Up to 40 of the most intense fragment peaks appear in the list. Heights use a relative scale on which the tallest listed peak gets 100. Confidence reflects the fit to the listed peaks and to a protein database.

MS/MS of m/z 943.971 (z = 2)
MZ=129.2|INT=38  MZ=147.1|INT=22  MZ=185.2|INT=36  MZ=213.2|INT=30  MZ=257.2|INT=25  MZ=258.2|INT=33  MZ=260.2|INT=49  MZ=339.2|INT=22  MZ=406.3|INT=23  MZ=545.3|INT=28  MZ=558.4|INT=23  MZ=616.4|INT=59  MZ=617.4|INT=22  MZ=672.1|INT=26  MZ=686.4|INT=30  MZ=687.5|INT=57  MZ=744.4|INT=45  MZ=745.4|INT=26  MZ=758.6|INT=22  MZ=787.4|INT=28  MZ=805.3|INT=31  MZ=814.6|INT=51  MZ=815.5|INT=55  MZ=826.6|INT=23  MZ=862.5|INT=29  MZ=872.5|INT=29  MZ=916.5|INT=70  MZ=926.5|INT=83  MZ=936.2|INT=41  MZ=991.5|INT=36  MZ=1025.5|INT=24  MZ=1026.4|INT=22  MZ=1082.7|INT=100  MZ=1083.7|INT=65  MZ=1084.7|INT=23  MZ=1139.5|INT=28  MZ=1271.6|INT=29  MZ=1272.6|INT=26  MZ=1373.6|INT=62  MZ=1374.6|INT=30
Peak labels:
- 147.1: y(1) +K
- 406.3: y(3) +MQ
- 616.4: y(5) +PL
- 687.5: y(6) +A
- 744.4: y(7) +G
- 872.5: y(8) +K
- 1082.7: y(10) +PL
- 672.1: y(12)^2 +ME
- 814.6: y(15)^2 +LGD
- 260.2: b(3) +SGD
- 545.3: b(6) +LGD
- 805.3: b(8) +ME
- 1271.6: b(13)
- 129.2: y(1)-18
- 257.2: y(2)-18
- 258.2: y(2)-17
- 787.4: b(8)-18
- 617.4: y(5)+i
- 745.4: y(7)+i
- 1083.7: y(10)+i
- 1272.6: b(13)+i
Suggested sequence: SGDLGDMEPLKGAPLMQK
Confidence: firm
Other possibilities: nothing close
Modifications: none
Share of listed intensity explained: 54%
Bonds covered: 9 of 17
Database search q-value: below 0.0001
Source protein: Catenin delta-1 (Ctnnd1, P30999)
Position in protein: 920-937
Residues whose order the peaks leave open: S1-D3, L4-D6, M7-E8, P9-L10, P14-L15, M16-Q17

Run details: The sample originates from Mus musculus. Experimental condition: strain: TX1072 female embryonic stem cell line or derived clone; material: embryonic stem cell nuclear extract; extract: anti-FLAG immunoprecipitation, on-bead digest. The digesting enzyme was trypsin. Tandem mass spectra were obtained on Orbitrap Fusion by means of HCD fragmentation. MS2 resolution: low (0.5 m/z tolerance).